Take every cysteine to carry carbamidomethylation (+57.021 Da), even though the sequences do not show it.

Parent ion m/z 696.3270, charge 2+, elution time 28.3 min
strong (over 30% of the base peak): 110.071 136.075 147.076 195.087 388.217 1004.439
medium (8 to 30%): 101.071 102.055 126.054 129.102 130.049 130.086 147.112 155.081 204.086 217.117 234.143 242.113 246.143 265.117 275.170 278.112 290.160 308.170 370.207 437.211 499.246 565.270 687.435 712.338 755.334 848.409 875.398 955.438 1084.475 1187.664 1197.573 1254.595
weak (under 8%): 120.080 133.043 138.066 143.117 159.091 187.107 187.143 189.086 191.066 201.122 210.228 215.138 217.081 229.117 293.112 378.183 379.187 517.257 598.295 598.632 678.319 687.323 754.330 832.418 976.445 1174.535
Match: HGIEGAFYEPGSK (very strong)
Mods: none
Mass error: -8.8 ppm
Matched intensity: 66%
Bond coverage: 10 of 12
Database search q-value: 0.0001
From protein: Cytosolic non-specific dipeptidase-like isoform X1 (LOC116307316, A0A6P8J1E9)
Residues: 319-331
Neutral mass: 1390.639 Da
Cleavage: one end was not made by the enzyme
Stretches of unproven order: G5-A6, P10-G11
Interpreted peaks:
mz,ion
147.112,y(1)
234.143,y(2)
388.217,y(4)
517.257,y(5)
955.438,y(9)
1197.573,y(11)
1254.595,y(12)
195.087,b(2)
308.170,b(3)
437.211,b(4)
565.270,b(6)
712.338,b(7)
875.398,b(8)
1004.439,b(9)
129.102,y(1)-H2O
130.086,y(1)-NH3
217.117,y(2)-NH3
370.207,y(4)-H2O
499.246,y(5)-H2O
290.160,b(3)-H2O
976.445,a(9)
687.323,precursor-H2O++
155.081,int PG
242.113,int PGS
265.117,int YE-CO
293.112,int YE
102.055,Imm-E
110.071,Imm-H
120.080,Imm-F
136.075,Imm-Y

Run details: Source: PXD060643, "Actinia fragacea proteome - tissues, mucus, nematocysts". Species of origin: Actinia fragacea. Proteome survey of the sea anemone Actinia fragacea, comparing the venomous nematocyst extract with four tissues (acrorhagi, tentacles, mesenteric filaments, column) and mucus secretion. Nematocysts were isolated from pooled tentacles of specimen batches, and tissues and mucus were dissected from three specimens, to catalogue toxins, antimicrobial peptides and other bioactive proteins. Sample details: extract: SDT buffer protein extract, trypsin digest. The peptides result from digestion with trypsin. Instrument: Q Exactive HF, HCD.